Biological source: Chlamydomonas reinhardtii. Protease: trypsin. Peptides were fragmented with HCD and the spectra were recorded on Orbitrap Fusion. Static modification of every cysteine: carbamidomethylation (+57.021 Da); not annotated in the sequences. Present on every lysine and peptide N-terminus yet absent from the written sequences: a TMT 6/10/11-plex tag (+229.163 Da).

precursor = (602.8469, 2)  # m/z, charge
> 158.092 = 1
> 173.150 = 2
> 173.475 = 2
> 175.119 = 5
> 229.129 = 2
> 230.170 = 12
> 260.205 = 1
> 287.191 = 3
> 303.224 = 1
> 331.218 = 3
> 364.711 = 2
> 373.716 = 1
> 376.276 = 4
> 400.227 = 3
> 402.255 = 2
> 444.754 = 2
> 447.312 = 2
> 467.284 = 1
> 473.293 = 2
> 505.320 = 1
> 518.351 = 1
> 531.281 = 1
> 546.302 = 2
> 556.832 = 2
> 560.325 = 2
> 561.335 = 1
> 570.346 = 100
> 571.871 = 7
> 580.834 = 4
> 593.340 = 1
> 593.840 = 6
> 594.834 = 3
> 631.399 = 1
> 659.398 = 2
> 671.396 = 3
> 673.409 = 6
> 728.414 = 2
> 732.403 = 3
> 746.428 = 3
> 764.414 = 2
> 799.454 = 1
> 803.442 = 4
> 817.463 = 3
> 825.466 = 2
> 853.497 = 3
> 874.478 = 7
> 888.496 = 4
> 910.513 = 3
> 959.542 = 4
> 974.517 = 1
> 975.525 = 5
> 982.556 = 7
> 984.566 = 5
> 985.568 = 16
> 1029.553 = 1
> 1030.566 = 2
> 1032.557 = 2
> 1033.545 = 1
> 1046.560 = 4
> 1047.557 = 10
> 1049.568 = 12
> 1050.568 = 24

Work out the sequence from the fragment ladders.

The precursor at m/z 602.8469 with charge 2+ has a neutral mass of 1203.679 Da.

The y ions, taken from the C-terminus, build up from water plus a proton (19.018):
y1 175.119: +156.101 = R
y 546.302: +371.183 = a gap that this step does not resolve
y 732.403: +186.101 = perhaps S + V (order unknown)
y 803.442: +71.039 = A
y 874.478: +71.036 = A
Interval from the last y ion to the full peptide (MH+): 330.21 = T with the terminal +229.16

Series: b; read from: N-terminus; start: a proton (1.007):
b1 331.218: +330.211 = T with the terminal +229.16
b2 402.255: +71.037 = A
b3 473.293: +71.038 = A
b4 560.325: +87.032 = S
b5 659.398: +99.073 = V
b6 746.428: +87.030 = S
b7 817.463: +71.035 = A
b8 888.496: +71.033 = A
b9 959.542: +71.046 = A
b10 1030.566: +71.024 = A
Step from the final b ion to the whole peptide (MH+ - H2O): 156.11 = R

Peptide: TAASVSAAAAR | calculated mass: 1203.677 Da.

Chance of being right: 0.99
Peak identities: y1+ +R at 175.119; y6+ at 546.302; y8+ +SV at 732.403; y9+ +A at 803.442; y10+ +A at 874.478; b1+ +T at 331.218; b2+ +A at 402.255; b3+ +A at 473.293; b4+ +S at 560.325; b5+ +V at 659.398; b6+ +S at 746.428; b7+ +A at 817.463; b8+ +A at 888.496; b9+ +A at 959.542; b10+ +A at 1030.566; y1-NH3+ at 158.092; y2-NH3+ at 229.129; b6-H2O+ at 728.414; b7-H2O+ at 799.454; a1+ at 303.224; a5+ at 631.399; prec-H2O++ at 593.840; intact tag at 230.170